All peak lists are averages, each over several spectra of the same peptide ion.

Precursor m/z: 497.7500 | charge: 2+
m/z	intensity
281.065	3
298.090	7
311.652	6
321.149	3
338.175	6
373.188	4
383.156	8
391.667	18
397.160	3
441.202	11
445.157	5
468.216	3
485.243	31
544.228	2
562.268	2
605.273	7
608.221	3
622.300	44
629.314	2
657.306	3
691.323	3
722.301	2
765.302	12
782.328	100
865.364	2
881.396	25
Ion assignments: 298.090 -> internal C(cam)H | 311.652 -> y4 2+ | 321.149 -> y2-NH3 | 338.175 -> y2 | 373.188 -> b3 | 383.156 -> y5-NH3 2+ | 391.667 -> y5 2+ | 397.160 -> internal VC(cam)H | 441.202 -> y6 2+ | 445.157 -> internal C(cam)HF | 468.216 -> y3-NH3 | 485.243 -> y3 | 544.228 -> internal VC(cam)HF | 605.273 -> y4-NH3 | 608.221 -> internal C(cam)HFY | 622.300 -> y4 | 629.314 -> a5 | 657.306 -> b5 | 765.302 -> y5-NH3 | 782.328 -> y5 | 881.396 -> y6
Peptide candidates:
1) LVC(cam)HFYR (99%)
Elemental formula: C46H67N13O10S
Calculated mass: 993.4855 Da
Residues the ladder does not order: Y6-R7

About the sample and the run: Source species: Zea mays. Fragmentation: CID.